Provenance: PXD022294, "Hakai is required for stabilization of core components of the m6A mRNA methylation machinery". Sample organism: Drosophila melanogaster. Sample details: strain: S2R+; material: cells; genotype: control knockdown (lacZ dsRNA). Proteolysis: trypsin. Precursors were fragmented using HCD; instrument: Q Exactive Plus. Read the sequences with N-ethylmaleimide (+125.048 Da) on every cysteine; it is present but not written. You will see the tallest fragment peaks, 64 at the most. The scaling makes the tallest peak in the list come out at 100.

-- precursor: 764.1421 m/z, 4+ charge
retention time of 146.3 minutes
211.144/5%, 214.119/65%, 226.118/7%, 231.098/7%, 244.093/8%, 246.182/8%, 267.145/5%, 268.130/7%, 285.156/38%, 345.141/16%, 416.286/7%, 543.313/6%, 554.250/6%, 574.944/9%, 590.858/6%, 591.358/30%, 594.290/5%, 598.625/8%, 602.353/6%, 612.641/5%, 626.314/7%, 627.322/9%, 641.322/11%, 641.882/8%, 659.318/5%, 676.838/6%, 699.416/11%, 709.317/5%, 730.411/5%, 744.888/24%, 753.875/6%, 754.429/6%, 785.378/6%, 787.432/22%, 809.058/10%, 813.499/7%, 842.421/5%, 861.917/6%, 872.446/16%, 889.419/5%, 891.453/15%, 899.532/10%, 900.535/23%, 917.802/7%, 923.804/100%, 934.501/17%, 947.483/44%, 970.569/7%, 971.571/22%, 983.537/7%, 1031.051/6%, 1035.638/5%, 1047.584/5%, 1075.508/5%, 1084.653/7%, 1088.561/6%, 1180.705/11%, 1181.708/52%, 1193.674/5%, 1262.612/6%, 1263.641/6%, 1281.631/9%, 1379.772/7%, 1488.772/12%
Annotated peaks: {"246.182": "y2 +VK", "416.286": "y4 +AV", "602.353": "y6 +AD", "730.411": "y7 +Q", "787.432": "y8 +G", "934.501": "y9 +F", "1047.584": "y10 +L", "1488.772": "y15", "744.888": "y15²⁺", "1031.051": "y20²⁺", "1088.561": "y21²⁺ +D", "872.446": "y26³⁺", "891.453": "y27³⁺ +G", "923.804": "y28³⁺ +P", "947.483": "y29³⁺ +A", "214.119": "b2 +NV", "285.156": "b3 +A", "267.145": "b3-H2O", "268.130": "b3-NH3", "226.118": "internal APG", "345.141": "internal GATD"}
Top hit: NVAPGPGGLDDHLKGHPGATDLFGQADAVVK
How sure: almost certain
PTMs: none
Calculated mass: 3052.5366 Da
Matched intensity: 52%
From protein: Coatomer subunit alpha (alphaCOP, O77285)
Residues: 171-201
Organism: Drosophila melanogaster
Observed mass: 3052.539 Da
Residues whose order the peaks leave open: N1-V2, P6-D10, H12-H16, P17-D21, A26-D27, A28-V29, V30-K31